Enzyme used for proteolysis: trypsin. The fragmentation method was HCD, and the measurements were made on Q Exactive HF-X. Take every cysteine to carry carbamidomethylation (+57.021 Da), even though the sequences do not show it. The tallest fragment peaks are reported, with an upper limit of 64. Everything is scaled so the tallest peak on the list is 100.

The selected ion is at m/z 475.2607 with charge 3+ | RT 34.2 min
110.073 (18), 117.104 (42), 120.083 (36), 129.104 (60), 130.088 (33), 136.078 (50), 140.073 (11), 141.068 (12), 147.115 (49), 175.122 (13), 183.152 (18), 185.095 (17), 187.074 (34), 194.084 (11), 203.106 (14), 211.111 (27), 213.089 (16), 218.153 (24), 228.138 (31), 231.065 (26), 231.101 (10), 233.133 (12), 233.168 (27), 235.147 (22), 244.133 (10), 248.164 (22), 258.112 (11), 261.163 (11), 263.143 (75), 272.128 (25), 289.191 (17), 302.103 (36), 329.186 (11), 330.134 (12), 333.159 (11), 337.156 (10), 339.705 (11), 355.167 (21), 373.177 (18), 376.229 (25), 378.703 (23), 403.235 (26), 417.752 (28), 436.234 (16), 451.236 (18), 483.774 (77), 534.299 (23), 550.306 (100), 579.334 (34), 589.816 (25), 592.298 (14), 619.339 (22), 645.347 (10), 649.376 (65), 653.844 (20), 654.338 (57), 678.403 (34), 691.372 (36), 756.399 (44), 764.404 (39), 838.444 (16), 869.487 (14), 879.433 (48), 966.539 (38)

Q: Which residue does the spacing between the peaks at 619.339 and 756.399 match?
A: The difference is 137.060, which corresponds to histidine (H), residue mass 137.059.

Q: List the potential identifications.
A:
1. VQETPLHEELTK (99%)

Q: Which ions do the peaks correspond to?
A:
* 147.115 = y1
* 248.164 = y2
* 619.339 = y5
* 756.399 = y6
* 378.703 = y6++
* 869.487 = y7
* 966.539 = y8
* 483.774 = y8++
* 534.299 = y9++
* 228.138 = b2
* 129.104 = y1-H2O
* 130.088 = y1-NH3
* 589.816 = y10-H2O++
* 653.844 = y11-H2O++
* 654.338 = y11-NH3++
* 211.111 = b2-NH3
* 329.186 = a3
* 110.073 = imm(H)

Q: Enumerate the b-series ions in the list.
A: b2.

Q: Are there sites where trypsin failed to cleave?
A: None present.